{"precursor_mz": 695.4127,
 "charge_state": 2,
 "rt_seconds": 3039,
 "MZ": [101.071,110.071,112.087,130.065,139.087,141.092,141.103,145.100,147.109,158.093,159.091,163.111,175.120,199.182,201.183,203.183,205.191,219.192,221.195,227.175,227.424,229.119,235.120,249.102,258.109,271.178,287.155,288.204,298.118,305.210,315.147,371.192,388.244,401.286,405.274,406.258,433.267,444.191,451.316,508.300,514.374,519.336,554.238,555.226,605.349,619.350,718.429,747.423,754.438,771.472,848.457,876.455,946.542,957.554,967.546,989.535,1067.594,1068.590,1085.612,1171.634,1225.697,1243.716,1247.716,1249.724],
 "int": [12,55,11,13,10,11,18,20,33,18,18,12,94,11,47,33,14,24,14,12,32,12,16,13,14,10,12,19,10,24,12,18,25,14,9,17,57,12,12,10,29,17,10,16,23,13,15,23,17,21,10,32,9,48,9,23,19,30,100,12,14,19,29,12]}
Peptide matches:
1. [iTRAQ8plex]-QWQELLLR	99%
Modifications: an iTRAQ 8-plex tag on the N-terminus
Formula: C57[13C]7H104N17[15N]O16
Theoretical neutral mass: 1388.8083 Da
Mass error: +1.8 ppm
Backbone bonds with an ion: 7 of 7
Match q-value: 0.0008
From protein: FERM domain-containing protein 8 (FRMD8, A0A452EGV7)
Protein positions: 100-107
Precursor neutral mass: 1388.811 Da
Annotated peaks:
175.120	y1
288.204	y2
401.286	y3
514.374	y4
771.472	y6
957.554	y7
433.267	b1
619.350	b2
747.423	b3
876.455	b4
989.535	b5
158.093	y1-NH3
271.178	y2-NH3
754.438	y6-NH3
1085.612	b6-NH3
405.274	a1
848.457	a4
371.192	QEL internal
444.191	WQE internal
101.071	Q immonium
112.087	R-NH3 immonium
159.091	W immonium

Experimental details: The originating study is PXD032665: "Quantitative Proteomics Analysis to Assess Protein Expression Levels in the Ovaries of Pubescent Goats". The analysed material came from Capra hircus. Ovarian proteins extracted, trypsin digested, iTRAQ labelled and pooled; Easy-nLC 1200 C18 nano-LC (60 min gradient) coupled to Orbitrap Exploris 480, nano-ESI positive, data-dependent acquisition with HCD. The sample: strain: Anhui white goat; material: ovary; itraq mix: prepubertal and pubertal ovaries. The peptides come from proteins digested with trypsin.